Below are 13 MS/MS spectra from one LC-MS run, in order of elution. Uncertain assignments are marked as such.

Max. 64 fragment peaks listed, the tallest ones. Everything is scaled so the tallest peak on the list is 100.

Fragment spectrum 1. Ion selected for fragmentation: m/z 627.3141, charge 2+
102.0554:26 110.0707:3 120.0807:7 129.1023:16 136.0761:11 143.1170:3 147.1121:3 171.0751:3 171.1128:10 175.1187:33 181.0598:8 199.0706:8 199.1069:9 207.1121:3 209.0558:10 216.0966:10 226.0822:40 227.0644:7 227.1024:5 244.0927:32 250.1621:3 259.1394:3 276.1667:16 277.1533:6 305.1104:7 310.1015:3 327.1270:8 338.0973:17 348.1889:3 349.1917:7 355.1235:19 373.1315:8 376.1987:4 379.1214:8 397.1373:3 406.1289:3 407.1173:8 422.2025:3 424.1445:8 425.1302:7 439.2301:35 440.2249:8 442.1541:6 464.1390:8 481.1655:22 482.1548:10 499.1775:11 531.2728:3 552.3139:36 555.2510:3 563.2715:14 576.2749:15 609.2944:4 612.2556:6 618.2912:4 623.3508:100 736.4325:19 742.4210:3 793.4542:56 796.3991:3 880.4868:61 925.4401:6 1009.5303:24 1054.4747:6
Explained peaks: 175.12: y1, 276.17: y2, 439.23: y3, 552.31: y4, 623.35: y5, 736.43: y6, 793.45: y7, 880.49: y8, 1009.53: y9, 244.09: b2, 373.13: b3, 259.14: y2-NH3, 422.20: y3-NH3, 226.08: b2-H2O, 227.06: b2-NH3, 355.12: b3-H2O, 442.15: b4-H2O, 499.18: b5-H2O, 612.26: b6-H2O, 102.06: a1, 216.10: a2, 143.12: int. GI-CO, 171.11: int. GI, 277.15: int. LY, 348.19: int. ALY, 136.08: Y immonium
Assignment: ENESGIALYTR with an M+1 precursor - 99%
Bonds covered: 9 of 10

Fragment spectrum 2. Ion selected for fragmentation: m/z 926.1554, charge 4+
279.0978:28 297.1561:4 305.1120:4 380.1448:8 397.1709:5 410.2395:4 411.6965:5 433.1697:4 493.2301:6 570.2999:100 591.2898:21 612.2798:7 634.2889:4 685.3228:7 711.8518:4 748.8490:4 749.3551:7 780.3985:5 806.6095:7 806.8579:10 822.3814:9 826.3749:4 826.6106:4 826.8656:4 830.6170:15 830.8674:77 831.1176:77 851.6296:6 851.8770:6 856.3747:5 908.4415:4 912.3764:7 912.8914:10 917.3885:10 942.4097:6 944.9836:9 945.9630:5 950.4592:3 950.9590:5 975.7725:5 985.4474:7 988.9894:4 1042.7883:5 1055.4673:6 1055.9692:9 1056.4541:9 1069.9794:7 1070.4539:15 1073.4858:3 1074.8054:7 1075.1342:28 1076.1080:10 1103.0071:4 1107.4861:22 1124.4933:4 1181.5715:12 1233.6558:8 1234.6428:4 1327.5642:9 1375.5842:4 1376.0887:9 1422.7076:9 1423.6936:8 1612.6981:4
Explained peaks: 570.30: y5, 685.32: y6, 822.38: y7, 411.70: y7^2, 985.45: y8, 493.23: y8^2, 1181.57: y10, 591.29: y10^2, 748.85: y12^2, 1055.47: y17^2, 1074.81: y27^3, 830.62: y28^4, 279.10: b2, 380.14: b3, 397.17: int. PPSD, 612.28: int. PVYHD, 749.36: y12^2 M+1, 830.87: y28^4 M+1, 831.12: y28^4 M+2, 1055.97: y17^2 M+1, 1075.13: y27^3 M+1
Assignment: YDTPPSDVSQNTFHGMFYDWEPVYHDPPSNR with an M+3 precursor - 85%
Bonds covered: 10 of 30

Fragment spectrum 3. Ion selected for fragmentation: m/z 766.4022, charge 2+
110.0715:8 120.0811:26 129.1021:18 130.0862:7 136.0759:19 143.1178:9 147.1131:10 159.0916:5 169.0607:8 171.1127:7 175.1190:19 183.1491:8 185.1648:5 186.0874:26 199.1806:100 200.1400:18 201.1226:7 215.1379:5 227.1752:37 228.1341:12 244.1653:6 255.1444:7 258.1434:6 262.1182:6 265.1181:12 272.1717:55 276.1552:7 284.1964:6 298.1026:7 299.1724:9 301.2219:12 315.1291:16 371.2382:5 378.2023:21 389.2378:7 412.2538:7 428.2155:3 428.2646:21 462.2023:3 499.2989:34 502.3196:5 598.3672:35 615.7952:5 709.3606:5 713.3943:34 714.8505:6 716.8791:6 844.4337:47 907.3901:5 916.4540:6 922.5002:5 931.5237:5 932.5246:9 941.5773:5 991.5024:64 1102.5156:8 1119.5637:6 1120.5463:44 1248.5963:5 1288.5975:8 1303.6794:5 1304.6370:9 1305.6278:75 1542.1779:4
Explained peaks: 175.12: y1, 272.17: y2, 371.24: y3, 428.26: y4, 499.30: y5, 598.37: y6, 713.39: y7, 844.43: y8, 991.50: y9, 1120.55: y10, 1248.60: y11, 1305.63: y12, 227.18: b2, 284.20: b3, 412.25: b4, 255.14: y2-NH3, 615.80: y11-H2O^2, 1288.60: y12-NH3, 199.18: a2, 143.12: int. IG-CO, 171.11: int. IG, 186.09: int. GQ, 228.13: int. VAG, 299.17: int. IGQ, 315.13: int. GQQ[Deamidated], 428.22: int. IGQQ[Deamidated], 120.08: F immonium
Assignment: LIGQQ[Deamidated]FMDVAGVPR - 98%
Error: +2.2 ppm; Bonds covered: 12 of 13

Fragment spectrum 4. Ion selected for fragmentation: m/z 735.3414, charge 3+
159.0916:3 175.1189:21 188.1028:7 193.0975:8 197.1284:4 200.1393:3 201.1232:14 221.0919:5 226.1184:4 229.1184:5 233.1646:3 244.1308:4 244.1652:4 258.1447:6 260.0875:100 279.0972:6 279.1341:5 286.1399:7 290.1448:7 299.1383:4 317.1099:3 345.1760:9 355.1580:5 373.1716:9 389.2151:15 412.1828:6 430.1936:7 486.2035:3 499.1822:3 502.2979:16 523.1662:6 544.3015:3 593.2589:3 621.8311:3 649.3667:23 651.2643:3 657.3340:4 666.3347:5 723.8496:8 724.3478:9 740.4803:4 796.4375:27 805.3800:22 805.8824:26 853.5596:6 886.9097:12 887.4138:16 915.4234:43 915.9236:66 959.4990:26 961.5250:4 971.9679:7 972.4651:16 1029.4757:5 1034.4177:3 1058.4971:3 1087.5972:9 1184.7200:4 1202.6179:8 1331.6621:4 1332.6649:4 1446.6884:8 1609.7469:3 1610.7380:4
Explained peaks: 175.12: y1, 290.14: y2, 389.22: y3, 502.30: y4, 649.37: y5, 796.44: y6, 959.50: y7, 1087.60: y8, 544.30: y8^2, 1202.62: y9, 1331.66: y10, 666.33: y10^2, 1446.69: y11, 723.85: y11^2, 1609.75: y12, 805.38: y12^2, 886.91: y13^2, 915.42: y14^2, 971.97: y15^2, 1029.48: y16^2, 260.09: b3, 373.17: b4, 430.19: b5, 593.26: b6, 657.33: y10-H2O^2, 355.16: b4-H2O, 412.18: b5-H2O, 345.18: a4, 193.10: int. GY-CO, 201.12: int. DL-CO, 221.09: int. GY, 229.12: int. DL, 244.13: int. DK, 279.10: int. YD, 286.14: int. GDL, 499.18: int. GYYD, 523.17: int. YDED, 724.35: y11^2 M+1, 805.88: y12^2 M+1, 887.41: y13^2 M+1, 915.92: y14^2 M+1, 972.47: y15^2 M+1, 1332.66: y10 M+1, 1610.74: y12 M+1
Assignment: SGDLGYYDEDKYFFIVDR with an M+2 precursor - 99%
Bonds covered: 16 of 17

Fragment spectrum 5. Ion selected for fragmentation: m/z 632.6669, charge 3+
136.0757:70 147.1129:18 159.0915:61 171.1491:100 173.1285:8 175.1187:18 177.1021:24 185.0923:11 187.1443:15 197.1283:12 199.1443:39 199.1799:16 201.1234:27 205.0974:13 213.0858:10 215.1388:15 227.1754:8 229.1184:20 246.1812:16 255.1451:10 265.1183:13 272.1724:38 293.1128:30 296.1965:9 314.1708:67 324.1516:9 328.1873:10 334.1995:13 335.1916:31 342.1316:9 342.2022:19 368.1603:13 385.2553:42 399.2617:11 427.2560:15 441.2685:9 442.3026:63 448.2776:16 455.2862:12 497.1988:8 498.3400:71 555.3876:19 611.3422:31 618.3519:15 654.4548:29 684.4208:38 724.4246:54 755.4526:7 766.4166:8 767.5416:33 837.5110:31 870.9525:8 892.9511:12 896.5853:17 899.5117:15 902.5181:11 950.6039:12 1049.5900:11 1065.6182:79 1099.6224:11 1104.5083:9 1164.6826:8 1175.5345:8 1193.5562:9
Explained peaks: 175.12: y1, 272.17: y2, 385.26: y3, 498.34: y4, 684.42: y5, 755.45: y6, 899.51: y8, 1099.62: y10, 255.15: y2-NH3, 334.20: y5-NH3^2, 213.09: b2-H2O, 342.13: b3-H2O, 1193.56: b11-H2O, 159.09: W immonium
Assignment: ETELWHSLGSAWLIPR with an M+1 precursor - 99%
Bonds covered: 8 of 15

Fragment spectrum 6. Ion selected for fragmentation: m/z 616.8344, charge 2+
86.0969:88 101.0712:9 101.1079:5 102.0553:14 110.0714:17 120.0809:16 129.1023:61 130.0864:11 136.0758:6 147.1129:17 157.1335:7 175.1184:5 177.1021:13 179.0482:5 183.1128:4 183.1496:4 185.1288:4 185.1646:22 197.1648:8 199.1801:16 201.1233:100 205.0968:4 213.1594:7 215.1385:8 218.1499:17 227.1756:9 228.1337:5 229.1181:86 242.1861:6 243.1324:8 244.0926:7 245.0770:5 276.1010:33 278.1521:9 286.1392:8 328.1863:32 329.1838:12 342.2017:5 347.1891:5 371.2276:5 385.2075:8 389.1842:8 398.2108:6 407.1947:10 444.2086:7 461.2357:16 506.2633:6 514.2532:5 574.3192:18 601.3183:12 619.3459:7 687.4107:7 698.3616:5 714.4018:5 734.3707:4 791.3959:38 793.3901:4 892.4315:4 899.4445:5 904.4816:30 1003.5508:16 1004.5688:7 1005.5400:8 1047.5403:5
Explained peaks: 147.11: y1, 278.15: y2, 407.19: y3, 506.26: y4, 619.35: y5, 734.37: y6, 791.40: y7, 904.48: y8, 1003.55: y9, 229.12: b2, 328.19: b3, 129.10: y1-H2O, 130.09: y1-NH3, 389.18: y3-H2O, 201.12: a2, 185.16: int. IV-CO, 213.16: int. IV, 286.14: int. IGD, 342.20: int. LVE, 385.21: int. VIGD, 86.10: L/I immonium, 101.11: K immonium, 102.06: E immonium
Assignment: DIVIGDLVEMK with an M+1 precursor - 99%
Bonds covered: 9 of 10

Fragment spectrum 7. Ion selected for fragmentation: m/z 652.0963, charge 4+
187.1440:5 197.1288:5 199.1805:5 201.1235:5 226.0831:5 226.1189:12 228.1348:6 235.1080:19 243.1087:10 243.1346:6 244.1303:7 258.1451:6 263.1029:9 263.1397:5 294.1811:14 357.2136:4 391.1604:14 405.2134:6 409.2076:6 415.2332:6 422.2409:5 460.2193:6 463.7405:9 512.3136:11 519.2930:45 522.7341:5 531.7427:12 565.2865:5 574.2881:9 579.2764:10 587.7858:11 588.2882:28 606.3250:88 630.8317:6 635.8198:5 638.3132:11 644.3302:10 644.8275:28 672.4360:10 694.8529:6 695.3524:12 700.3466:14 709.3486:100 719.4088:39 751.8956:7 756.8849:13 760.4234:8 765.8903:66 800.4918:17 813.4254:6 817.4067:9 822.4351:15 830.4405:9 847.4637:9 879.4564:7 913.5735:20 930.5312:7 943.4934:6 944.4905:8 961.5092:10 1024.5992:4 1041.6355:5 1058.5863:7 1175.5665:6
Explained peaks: 294.18: y2, 422.24: y3, 519.29: y4, 606.33: y5, 719.41: y6, 847.46: y7, 961.51: y8, 244.13: b3, 531.74: b10^2, 1175.57: b11, 588.29: b11^2, 644.83: b12^2, 709.35: b13^2, 765.89: b14^2, 822.44: b15^2, 879.46: b16^2, 943.49: b17^2, 405.21: y3-NH3, 830.44: y7-NH3, 415.23: y7-H2O^2, 944.49: y8-NH3, 226.12: b3-H2O, 522.73: b10-H2O^2, 579.28: b11-H2O^2, 635.82: b12-H2O^2, 700.35: b13-H2O^2, 756.88: b14-H2O^2, 813.43: b15-H2O^2, 201.12: int. SL, 228.13: int. LN, 243.11: int. NQ, 243.13: int. IE, 460.22: int. SPQF
Assignment: AATPSHLC[Carbamidomethyl]HSLIELLNQISPQFK with an M+1 precursor - 99%
Bonds covered: 13 of 22

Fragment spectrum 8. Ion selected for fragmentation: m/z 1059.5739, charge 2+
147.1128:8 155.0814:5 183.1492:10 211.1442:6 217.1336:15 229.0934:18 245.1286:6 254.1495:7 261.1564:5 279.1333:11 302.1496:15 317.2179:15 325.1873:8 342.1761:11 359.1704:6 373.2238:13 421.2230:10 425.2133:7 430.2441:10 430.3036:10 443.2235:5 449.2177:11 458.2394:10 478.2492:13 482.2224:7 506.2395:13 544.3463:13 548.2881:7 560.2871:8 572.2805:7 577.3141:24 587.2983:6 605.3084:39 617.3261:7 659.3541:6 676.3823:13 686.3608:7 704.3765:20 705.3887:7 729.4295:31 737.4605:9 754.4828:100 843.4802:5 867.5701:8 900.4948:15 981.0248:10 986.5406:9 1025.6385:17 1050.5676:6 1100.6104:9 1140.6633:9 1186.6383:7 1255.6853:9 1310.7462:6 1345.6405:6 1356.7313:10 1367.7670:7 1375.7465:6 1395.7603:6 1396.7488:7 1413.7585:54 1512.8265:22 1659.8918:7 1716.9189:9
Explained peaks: 147.11: y1, 317.22: y3, 430.30: y4, 544.35: y5, 754.48: y7, 867.57: y8, 1025.64: y10, 1140.66: y11, 1255.69: y12, 1356.73: y13, 1413.76: y14, 1512.83: y15, 1659.89: y16, 1716.92: y17, 981.02: y19^2, 254.15: b3, 458.24: b5, 605.31: b6, 704.38: b7, 737.46: y7-NH3, 1395.76: y14-H2O, 587.30: b6-H2O, 686.36: b7-H2O, 1345.64: b14-H2O, 430.24: a5, 577.31: a6, 676.38: a7, 155.08: int. GP, 183.15: int. IP-CO, 211.14: int. IP, 217.13: int. PF-CO, 245.13: int. PF, 302.15: int. GPF, 325.19: int. PLN, 359.17: int. GPFG, 449.22: int. PFGF, 548.29: int. PFGFV
Assignment: VGPFGFVGTDDGTIPLNLGLK with an M+1 precursor - 99%
Bonds covered: 16 of 20

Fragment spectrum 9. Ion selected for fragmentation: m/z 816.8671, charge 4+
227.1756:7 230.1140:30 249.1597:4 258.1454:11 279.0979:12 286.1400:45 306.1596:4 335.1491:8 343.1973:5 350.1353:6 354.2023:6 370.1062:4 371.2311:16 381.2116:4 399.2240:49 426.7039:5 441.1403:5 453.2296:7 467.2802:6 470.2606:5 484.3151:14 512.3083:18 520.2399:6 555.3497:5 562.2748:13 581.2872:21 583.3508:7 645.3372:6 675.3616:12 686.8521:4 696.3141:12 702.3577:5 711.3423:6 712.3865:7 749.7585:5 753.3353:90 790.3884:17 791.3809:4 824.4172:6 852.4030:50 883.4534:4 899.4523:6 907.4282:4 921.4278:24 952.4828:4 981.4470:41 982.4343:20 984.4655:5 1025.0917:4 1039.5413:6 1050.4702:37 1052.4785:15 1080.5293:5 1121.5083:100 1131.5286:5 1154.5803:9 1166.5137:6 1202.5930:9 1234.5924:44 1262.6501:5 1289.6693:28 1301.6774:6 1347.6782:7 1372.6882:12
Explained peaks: 306.16: y2, 453.23: y3, 581.29: y4, 696.31: y5, 753.34: y6, 852.40: y7, 426.70: y7^2, 981.45: y8, 1052.48: y9, 1166.51: y10, 520.24: b5, 883.45: b8, 1039.54: b10, 1154.58: b11, 1372.69: b13, 686.85: b13^2, 286.14: int. EVG, 350.14: int. YDA
Assignment: GLYDAILHVGDFAYDMDSNNAEVGDQFMR with an M+1 precursor - 95%
Bonds covered: 14 of 28

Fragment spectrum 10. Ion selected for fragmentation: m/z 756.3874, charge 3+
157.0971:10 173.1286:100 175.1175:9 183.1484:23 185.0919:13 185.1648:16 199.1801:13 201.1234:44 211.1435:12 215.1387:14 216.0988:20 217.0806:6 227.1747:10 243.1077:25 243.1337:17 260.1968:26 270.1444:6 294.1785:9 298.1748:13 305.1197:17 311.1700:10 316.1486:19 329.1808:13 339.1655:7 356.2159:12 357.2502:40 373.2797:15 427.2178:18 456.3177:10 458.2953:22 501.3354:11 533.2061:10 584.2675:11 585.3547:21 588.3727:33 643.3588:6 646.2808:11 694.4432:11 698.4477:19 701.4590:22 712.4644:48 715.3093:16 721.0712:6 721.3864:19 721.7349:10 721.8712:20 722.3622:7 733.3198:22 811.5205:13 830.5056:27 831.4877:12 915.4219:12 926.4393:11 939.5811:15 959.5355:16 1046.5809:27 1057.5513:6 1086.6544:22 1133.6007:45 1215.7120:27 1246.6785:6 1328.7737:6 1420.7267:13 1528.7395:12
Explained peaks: 260.20: y2, 373.28: y3, 501.34: y4, 588.37: y5, 701.46: y6, 830.51: y7, 959.54: y8, 1046.58: y9, 1133.60: y10, 1246.68: y11, 1420.73: y13, 201.12: b2, 316.15: b3, 733.32: b7, 584.27: b6-H2O, 715.31: b7-H2O, 915.42: b9-H2O, 173.13: a2, 199.18: int. LL-CO, 215.14: int. EL-CO, 216.10: int. SQ, 217.08: int. SE, 227.17: int. LL, 243.13: int. EL, 311.17: int. LSQ-H2O, 329.18: int. LSQ
Assignment: SIDASQMISSISSEELSQLLK with an M+1 precursor - 99%
Bonds covered: 14 of 20

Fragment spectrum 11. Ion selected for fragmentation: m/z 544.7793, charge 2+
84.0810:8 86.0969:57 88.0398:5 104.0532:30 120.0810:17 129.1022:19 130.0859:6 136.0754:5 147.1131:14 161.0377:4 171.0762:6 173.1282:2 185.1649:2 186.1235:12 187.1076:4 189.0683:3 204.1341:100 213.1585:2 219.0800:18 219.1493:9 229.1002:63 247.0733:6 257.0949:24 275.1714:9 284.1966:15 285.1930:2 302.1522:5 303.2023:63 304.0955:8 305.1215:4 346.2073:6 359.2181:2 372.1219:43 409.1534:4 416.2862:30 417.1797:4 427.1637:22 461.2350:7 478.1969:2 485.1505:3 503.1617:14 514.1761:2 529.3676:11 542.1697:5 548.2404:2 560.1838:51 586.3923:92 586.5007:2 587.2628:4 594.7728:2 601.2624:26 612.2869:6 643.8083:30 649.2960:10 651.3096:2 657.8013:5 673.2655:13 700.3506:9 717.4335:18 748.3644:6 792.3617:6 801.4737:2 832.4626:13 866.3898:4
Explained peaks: 147.11: y1, 204.13: y2, 303.20: y3, 416.29: y4, 529.37: y5, 586.39: y6, 717.43: y7, 359.22: y7^2, 832.46: y8, 257.09: b2, 372.12: b3, 503.16: b4, 560.18: b5, 673.27: b6, 129.10: y1-H2O, 130.09: y1-NH3, 186.12: y2-H2O, 187.11: y2-NH3, 285.19: y3-H2O, 485.15: b4-H2O, 542.17: b5-H2O, 229.10: a2, 185.16: int. IV-CO, 189.07: int. MG, 213.16: int. IV, 219.08: int. DM-CO, 247.07: int. DM, 284.20: int. GLI, 302.15: int. MGL, 304.10: int. DMG, 417.18: int. LDMG, 84.08: K-NH3 immonium, 86.10: L/I immonium, 88.04: D immonium, 104.05: M immonium
Assignment: C[Pyro-carbamidomethyl]LDMGLIVGK - 75%

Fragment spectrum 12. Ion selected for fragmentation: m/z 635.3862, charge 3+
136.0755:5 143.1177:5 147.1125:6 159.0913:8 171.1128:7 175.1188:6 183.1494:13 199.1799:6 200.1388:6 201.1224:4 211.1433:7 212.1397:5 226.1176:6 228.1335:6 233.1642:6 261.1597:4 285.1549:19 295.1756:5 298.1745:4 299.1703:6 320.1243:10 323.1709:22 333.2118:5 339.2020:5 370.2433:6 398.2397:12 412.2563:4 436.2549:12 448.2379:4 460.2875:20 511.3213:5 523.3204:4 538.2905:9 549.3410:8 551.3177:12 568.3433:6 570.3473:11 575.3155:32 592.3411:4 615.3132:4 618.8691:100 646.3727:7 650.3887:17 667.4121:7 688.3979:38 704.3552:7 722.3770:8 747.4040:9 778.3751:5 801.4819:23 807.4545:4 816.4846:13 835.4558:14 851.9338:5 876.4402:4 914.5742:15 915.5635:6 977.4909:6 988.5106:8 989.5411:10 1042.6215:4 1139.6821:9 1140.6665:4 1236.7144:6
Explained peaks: 175.12: y1, 460.29: y4, 575.32: y5, 688.40: y6, 801.48: y7, 914.57: y8, 1042.62: y9, 1139.68: y10, 570.35: y10^2, 1236.71: y11, 618.87: y11^2, 171.11: b2, 285.15: b3, 398.24: b4, 511.32: b5, 568.34: b6, 667.41: b7, 551.32: b6-NH3, 650.39: b7-NH3, 143.12: a2, 370.24: a4, 200.14: int. NL-CO, 226.12: int. PQ, 228.13: int. NL, 299.17: int. ANL, 323.17: int. PPQ, 339.20: int. PQL, 412.26: int. ANLL, 436.25: int. PPQL, 549.34: int. PPQLL
Assignment: VANLLGVPPQLLIDALTR with an M+1 precursor - 99%
Bonds covered: 14 of 17

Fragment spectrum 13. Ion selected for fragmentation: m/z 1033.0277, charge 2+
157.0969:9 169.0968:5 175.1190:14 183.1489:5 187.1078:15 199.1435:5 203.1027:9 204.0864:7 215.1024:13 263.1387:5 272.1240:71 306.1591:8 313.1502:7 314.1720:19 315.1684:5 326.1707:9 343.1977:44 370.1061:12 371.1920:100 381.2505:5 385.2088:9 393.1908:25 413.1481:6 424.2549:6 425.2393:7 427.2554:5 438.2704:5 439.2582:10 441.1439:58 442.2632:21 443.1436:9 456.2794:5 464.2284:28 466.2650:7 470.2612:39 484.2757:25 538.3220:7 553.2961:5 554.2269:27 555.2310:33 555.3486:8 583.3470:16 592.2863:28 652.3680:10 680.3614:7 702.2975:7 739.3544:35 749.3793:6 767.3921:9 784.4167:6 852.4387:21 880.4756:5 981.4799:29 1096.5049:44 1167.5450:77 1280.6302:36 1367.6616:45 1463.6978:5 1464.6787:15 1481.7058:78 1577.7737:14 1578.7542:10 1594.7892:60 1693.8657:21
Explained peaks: 175.12: y1, 306.16: y2, 393.19: y3, 464.23: y4, 592.29: y5, 739.35: y6, 852.44: y7, 981.48: y8, 1096.50: y9, 1167.55: y10, 1280.63: y11, 1367.66: y12, 1481.71: y13, 1594.79: y14, 1693.87: y15, 157.10: b2, 272.12: b3, 371.19: b4, 470.26: b5, 583.35: b6, 784.42: b8, 1463.70: y13-H2O, 1464.68: y13-NH3, 1577.77: y14-NH3, 680.36: b7-NH3, 767.39: b8-NH3, 880.48: b9-NH3, 343.20: a4, 442.26: a5, 555.35: a6, 187.11: int. VD-CO, 199.14: int. VV, 215.10: int. VD, 314.17: int. VDV, 315.17: int. LNS, 427.26: int. DVVL
Assignment: GVDVVLNSLADELFQASMR with an M+1 precursor - 99%
Bonds covered: 17 of 18

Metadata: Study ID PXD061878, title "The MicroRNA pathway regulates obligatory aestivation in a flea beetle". The biological material was derived from Psylliodes chrysocephalus. Recorded for this sample: material: whole body, adult females (pool of 4). The proteins had been digested by trypsin. Instrument = Q Exactive; fragmentation = HCD.